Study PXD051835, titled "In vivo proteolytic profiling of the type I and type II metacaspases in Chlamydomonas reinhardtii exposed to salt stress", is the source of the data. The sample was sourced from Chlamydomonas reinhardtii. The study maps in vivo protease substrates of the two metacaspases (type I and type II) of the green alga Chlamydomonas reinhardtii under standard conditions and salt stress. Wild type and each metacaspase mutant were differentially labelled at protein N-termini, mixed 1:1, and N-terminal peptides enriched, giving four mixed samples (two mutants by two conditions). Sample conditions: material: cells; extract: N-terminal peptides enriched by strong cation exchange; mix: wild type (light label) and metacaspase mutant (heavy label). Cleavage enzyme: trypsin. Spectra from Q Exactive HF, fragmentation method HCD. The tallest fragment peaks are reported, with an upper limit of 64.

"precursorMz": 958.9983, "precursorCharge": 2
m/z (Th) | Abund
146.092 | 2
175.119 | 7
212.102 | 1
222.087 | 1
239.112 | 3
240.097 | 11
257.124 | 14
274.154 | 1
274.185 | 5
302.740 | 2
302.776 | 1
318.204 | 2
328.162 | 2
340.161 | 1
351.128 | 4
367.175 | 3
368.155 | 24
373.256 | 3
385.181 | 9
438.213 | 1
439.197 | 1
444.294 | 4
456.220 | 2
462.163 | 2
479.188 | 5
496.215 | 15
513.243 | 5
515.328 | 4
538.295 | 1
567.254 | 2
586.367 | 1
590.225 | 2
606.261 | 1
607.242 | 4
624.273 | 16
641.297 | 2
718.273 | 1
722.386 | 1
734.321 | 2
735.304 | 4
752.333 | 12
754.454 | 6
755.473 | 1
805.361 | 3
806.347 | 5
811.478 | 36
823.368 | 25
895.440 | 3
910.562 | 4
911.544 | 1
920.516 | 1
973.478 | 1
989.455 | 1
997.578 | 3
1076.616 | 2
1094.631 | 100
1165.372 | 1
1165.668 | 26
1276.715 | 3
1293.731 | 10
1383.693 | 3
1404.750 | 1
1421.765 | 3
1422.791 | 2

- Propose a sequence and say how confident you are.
  [Gln->pyro-Glu]-QQQQQQAPSVGPAAAAVVR
How sure: secure, 99%

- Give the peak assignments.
  175.12 -> y1, 212.10 -> a2, 222.09 -> b2-18, 240.10 -> b2, 257.12 -> int(QQ), 274.19 -> y2, 328.16 -> int(QQA), 340.16 -> a3, 351.13 -> b3-17, 368.16 -> b3, 373.26 -> y3, 385.18 -> int(QQQ), 444.29 -> y4, 456.22 -> int(QQQA), 479.19 -> b4-17, 496.22 -> b4, 513.24 -> int(QQQQ), 515.33 -> y5, 586.37 -> y6, 606.26 -> b5-18, 607.24 -> b5-17, 624.27 -> b5, 734.32 -> b6-18, 735.30 -> b6-17, 752.33 -> b6, 754.45 -> y8, 805.36 -> b7-18, 806.35 -> b7-17, 811.48 -> y9, 823.37 -> b7, 997.58 -> y11, 1076.62 -> y12-18, 1094.63 -> y12, 1165.67 -> y13, 1293.73 -> y14, 1404.75 -> y15-17